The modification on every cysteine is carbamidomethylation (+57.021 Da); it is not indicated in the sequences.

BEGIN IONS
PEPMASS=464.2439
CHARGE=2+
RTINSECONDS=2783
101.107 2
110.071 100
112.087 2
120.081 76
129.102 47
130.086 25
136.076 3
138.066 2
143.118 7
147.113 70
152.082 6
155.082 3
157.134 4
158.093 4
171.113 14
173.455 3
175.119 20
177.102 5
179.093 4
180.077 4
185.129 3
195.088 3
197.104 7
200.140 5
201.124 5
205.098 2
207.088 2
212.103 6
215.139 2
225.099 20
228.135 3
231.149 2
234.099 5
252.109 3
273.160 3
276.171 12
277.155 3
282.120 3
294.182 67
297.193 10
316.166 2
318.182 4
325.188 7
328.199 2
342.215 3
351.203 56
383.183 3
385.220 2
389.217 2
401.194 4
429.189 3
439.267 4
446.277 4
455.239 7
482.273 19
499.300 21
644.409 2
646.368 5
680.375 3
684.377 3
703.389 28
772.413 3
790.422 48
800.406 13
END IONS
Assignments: 110.071 is immonium H; 112.087 is immonium R-NH3; 120.081 is immonium F; 143.118 is int(GI-CO); 155.082 is int(PG); 158.093 is y1-NH3; 171.113 is int(GI); 175.119 is y1; 177.102 is int(GF-CO); 197.104 is a2; 205.098 is int(GF); 207.088 is b2-H2O; 212.103 is int(PGG); 225.099 is b2; 228.135 is int(GGI); 282.120 is b3; 325.188 is int(PGGI); 328.199 is y3-NH3; 385.220 is y4-NH3; 401.194 is a4; 429.189 is b4; 455.239 is p-H2O 2+; 482.273 is y5-NH3; 499.300 is y5; 646.368 is y6; 703.389 is y7; 772.413 is y8-H2O; 790.422 is y8
Proposed peptide: HSGFPGGIR (0.99)
Monoisotopic mass: 926.4722 Da
Bond coverage: 5 of 8
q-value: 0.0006
Precursor neutral mass: 926.473 Da
Cleavage: one end was not made by the enzyme
Residues the ladder does not order: P5-I8

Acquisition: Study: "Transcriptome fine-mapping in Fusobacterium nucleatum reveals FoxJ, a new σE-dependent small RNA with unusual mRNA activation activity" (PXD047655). The sample originates from Fusobacterium nucleatum subsp. nucleatum ATCC 23726. Sample details: strain: ATCC 23726; material: cells; genome: NZ_CP028109.1. Digest: trypsin. Recorded with HCD fragmentation (instrument: Orbitrap Fusion).